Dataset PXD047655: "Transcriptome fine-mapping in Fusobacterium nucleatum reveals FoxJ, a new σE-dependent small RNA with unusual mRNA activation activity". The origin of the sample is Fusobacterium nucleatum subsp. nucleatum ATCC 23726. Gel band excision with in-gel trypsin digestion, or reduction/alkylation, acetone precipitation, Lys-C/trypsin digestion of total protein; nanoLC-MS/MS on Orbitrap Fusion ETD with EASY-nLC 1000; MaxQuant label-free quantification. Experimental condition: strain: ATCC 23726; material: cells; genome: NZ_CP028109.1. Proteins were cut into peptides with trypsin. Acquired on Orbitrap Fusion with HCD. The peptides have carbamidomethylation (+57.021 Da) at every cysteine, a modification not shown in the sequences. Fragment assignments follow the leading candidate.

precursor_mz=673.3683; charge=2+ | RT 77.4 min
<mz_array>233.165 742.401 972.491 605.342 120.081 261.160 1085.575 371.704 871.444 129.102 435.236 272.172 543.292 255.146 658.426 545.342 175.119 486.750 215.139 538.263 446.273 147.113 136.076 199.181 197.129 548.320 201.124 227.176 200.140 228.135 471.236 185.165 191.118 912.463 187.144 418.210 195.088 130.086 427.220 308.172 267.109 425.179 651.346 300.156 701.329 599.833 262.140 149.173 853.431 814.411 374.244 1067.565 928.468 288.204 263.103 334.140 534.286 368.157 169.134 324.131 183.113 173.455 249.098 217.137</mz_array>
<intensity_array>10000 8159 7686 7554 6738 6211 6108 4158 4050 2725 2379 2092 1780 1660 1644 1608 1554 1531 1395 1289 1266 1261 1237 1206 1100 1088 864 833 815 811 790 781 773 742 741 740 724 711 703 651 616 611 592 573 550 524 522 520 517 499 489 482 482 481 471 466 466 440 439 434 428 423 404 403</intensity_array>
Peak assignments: 175.119: y1 | 272.172: y2 | 435.236: y3 | 548.320: y4 | 605.342: y5 | 742.401: y6 | 371.704: y6 2+ | 871.444: y7 | 972.491: y8 | 486.750: y8 2+ | 1085.575: y9 | 543.292: y9 2+ | 599.833: y10 2+ | 261.160: b2 | 374.244: b3 | 255.146: y2-NH3 | 418.210: y3-NH3 | 853.431: y7-H2O | 427.220: y7-H2O 2+ | 1067.565: y9-H2O | 534.286: y9-H2O 2+ | 233.165: a2 | 187.144: internal LT-CO | 195.088: internal HG | 197.129: internal LT-H2O | 199.181: internal LL-CO | 215.139: internal LT | 227.176: internal LL | 249.098: internal EH-H2O | 267.109: internal EH | 308.172: internal HGI | 324.131: internal EHG | 368.157: internal TEH | 425.179: internal TEHG | 471.236: internal HGIY | 120.081: imm. F | 136.076: imm. Y
Best match: FLLTEHGIYPR
Confidence: 0.99
Formula: C64H96N16O16
Calculated mass: 1344.7190 Da
Cleavages seen: 10 of 10
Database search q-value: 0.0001
Protein: Glycosyltransferase, group 1 family protein (HMPREF0397_0702, D5RBW7)
Position in protein: 198-208
Protein's organism: Fusobacterium nucleatum
Order not shown by the fragments: none